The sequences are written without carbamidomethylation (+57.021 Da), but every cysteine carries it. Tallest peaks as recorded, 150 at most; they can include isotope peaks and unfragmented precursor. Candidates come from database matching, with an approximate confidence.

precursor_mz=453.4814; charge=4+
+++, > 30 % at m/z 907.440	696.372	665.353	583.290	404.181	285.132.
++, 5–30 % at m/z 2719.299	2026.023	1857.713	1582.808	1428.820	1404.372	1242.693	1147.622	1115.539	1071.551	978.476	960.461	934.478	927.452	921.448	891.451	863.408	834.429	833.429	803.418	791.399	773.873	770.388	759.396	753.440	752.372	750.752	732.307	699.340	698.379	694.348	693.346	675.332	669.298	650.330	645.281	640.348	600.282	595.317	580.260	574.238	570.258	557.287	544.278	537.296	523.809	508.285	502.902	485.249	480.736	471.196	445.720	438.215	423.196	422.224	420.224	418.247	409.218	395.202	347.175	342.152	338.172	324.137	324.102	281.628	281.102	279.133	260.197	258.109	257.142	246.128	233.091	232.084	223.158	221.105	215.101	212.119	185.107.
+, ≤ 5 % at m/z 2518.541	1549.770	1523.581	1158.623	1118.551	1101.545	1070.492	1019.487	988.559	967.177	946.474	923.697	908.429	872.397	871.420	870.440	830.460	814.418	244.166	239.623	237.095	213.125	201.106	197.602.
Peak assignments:
260.197 → y2
420.224 → y3
583.290 → y4
696.372 → y5
833.429 → y6
1019.487 → y8
1118.551 → y9
285.132 → b2
580.260 → b5
693.346 → b6
347.175 → b6^2+
907.440 → b8
978.476 → b9
1115.539 → b10
1101.545 → y9-NH3
404.181 → b3-H2O
281.628 → b5-H2O^2+
675.332 → b6-H2O
338.172 → b6-H2O^2+
960.461 → b9-H2O
480.736 → b9-H2O^2+
257.142 → a2
665.353 → a6
409.218 → HTGL internal
423.196 → VDAH internal
485.249 → AHLY internal
834.429 → y6 13C
First choice: HFHTGLVDAHLYCLK
Est. probability: 0.99
Other contenders: none
Mods: only the fixed ones
Precursor error: -1.1 ppm
Matched intensity: 46%
Cleavages seen: 10 of 14
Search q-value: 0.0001
From protein: Translation initiation factor eIF2B subunit gamma (Eif2b3, B1AUN2)
Stretches of unproven order: H1-F2, H3-G5, L14-K15

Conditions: Sample from Mus musculus. Proximity-biotinylated lysates (1 mg) digested with LysC/trypsin; biotinylated peptides enriched with anti-biotin antibody beads; C18 Stage tips; nanoElute C18 90 min gradient; timsTOF Pro positive mode PASEF. The sample: treatment: proximity-dependent biotinylation of Lima1 interactors; extract: anti-biotin antibody enrichment of biotinylated peptides. Enzyme used for proteolysis: trypsin. What were the spectra measured on? timsTOF Pro. The software merged each recognised isotope cluster into one peak at charge 1.